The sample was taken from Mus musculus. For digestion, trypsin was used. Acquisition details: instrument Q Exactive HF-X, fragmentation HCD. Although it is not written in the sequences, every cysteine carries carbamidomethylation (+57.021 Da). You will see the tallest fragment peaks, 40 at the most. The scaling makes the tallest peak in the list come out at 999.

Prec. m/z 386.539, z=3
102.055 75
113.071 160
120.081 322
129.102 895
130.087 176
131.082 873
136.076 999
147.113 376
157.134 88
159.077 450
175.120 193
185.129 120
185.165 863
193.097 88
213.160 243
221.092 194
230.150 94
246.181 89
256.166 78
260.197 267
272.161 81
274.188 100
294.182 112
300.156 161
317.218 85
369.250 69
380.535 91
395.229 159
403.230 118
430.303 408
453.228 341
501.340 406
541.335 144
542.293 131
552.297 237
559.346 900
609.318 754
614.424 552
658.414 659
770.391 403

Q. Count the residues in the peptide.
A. Its length is 10 residues.

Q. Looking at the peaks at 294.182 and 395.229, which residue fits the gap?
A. The residue matching the gap of 101.047 is threonine (T), residue mass 101.048.

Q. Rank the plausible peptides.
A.
* GTTKPMFTFK - 0.99

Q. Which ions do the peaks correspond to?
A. 147.113 is y1; 294.182 is y2; 395.229 is y3; 542.293 is y4; 770.391 is y6; 159.077 is b2; 129.102 is y1-H2O; 130.087 is y1-NH3; 131.082 is a2; 380.535 is precursor-H2O+++; 120.081 is immonium F

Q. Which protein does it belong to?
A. Synaptopodin-2 (Synpo2, Q91YE8), residues 683 to 692.

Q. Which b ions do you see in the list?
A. b2.